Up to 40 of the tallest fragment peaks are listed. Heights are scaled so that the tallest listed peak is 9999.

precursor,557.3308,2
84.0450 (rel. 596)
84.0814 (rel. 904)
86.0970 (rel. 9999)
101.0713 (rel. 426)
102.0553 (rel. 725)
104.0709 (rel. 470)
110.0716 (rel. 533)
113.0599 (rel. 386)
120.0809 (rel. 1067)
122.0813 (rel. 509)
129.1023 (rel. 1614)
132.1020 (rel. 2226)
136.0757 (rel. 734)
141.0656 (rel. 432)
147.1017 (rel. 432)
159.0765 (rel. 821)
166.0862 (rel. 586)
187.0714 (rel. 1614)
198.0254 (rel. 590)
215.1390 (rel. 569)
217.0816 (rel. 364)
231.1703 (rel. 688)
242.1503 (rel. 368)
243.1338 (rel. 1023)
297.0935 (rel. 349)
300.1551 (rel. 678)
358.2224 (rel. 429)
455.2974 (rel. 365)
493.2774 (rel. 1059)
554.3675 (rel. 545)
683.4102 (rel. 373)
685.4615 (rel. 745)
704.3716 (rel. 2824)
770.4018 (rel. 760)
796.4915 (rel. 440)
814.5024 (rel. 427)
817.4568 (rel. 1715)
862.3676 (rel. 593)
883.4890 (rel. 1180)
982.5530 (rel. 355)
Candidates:
#1 GELEAAKALVL	99%
Mods: none; Monoisotopic mass: 1112.6441 Da; Intensity explained: 59%; Bonds covered: 6 of 10; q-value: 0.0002; From protein: Signal transducer and activator of transcription 6 (STAT6, P42226); Position in protein: 188-198; Protein's organism: Homo sapiens
Interpreted peaks: 84.0450 = E-H2O immonium | 84.0814 = K-NH3 immonium | 86.0970 = L/I immonium | 102.0553 = E immonium | 132.1020 = y1 | 159.0765 = a2 | 187.0714 = b2 | 215.1390 = int EL-CO | 231.1703 = y2 | 243.1338 = int EL | 300.1551 = b3 | 685.4615 = y7 | 770.4018 = b8 | 796.4915 = y8-H2O | 814.5024 = y8 | 883.4890 = b9 | 982.5530 = b10

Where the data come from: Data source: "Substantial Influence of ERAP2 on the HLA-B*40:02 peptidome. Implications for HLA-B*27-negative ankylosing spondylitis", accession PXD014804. Organism: Homo sapiens. Conditions of this sample: strain: HMy2.C1R transfected with HLA-B*40:02; material: B lymphoblastoid cells; extract: HLA class I-bound peptides (W6/32 immunoaffinity, acid elution). Digestion protocol: none (no protease). How were the spectra acquired? On Q Exactive, using HCD.